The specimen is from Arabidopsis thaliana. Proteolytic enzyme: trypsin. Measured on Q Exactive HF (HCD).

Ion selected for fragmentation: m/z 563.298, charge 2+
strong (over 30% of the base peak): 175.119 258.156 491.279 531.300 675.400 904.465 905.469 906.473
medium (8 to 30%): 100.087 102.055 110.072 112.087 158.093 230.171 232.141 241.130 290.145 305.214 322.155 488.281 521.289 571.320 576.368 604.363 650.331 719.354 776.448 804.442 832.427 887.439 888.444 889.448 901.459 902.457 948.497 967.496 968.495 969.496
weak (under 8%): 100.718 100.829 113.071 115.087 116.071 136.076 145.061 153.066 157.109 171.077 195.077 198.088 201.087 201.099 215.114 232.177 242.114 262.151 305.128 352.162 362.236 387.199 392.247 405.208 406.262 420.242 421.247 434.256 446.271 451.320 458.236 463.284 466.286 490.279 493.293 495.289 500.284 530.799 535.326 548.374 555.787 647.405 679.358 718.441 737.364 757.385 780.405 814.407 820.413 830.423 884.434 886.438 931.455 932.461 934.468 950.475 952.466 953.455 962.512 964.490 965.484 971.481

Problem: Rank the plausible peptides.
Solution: [+304.2071]-GEIAEM[+15.9949]R, 0.98

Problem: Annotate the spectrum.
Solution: [(102.055, "imm E"), (112.087, "imm R-NH3"), (157.109, "y1-H2O"), (158.093, "y1-NH3"), (175.119, "y1"), (258.156, "y2-CH4SO"), (305.128, "y2-NH3"), (305.214, "intact tag"), (322.155, "y2"), (362.236, "b1"), (387.199, "y3-CH4SO"), (458.236, "y4-CH4SO"), (463.284, "a2"), (491.279, "b2"), (531.300, "precursor-CH4SO 2+"), (571.320, "y5-CH4SO"), (576.368, "a3"), (604.363, "b3"), (647.405, "a4"), (675.400, "b4"), (776.448, "a5"), (804.442, "b5")]

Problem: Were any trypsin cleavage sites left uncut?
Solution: No missed cleavages.

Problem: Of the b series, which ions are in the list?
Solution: b1, b2, b3, b4 and b5.

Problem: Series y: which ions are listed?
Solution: y1 and y2.